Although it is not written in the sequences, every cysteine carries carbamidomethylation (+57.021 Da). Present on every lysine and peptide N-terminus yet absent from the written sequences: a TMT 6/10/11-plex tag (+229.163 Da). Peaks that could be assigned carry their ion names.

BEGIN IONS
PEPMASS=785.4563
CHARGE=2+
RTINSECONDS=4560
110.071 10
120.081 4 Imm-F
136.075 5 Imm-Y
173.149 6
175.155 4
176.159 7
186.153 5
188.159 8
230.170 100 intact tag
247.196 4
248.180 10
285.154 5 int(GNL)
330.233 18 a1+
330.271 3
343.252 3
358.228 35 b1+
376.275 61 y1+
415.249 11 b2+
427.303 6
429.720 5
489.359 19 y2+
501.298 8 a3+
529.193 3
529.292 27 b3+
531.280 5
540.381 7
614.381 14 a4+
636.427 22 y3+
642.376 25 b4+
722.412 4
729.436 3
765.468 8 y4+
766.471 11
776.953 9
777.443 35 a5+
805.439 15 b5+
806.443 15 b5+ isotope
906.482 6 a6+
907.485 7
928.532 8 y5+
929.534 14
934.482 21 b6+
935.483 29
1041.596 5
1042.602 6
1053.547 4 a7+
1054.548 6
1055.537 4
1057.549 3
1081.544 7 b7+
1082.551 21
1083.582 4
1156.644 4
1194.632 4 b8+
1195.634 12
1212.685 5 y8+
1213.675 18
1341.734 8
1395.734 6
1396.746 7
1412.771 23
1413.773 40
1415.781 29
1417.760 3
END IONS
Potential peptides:
1. QGNLYEFLK | high, 99%
Chemical formula: C68[13C]8H118N14[15N]2O19 | Monoisotopic mass: 1568.8968 Da

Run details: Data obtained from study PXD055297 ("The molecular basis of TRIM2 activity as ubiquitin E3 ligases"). The study covers Homo sapiens and Mus musculus. Sample details: method: TMT isobaric labelling, high pH reversed-phase fractionation, nanoLC-MS/MS DDA; fraction: fraction 3. Digest: trypsin. Fragment ions were generated by HCD.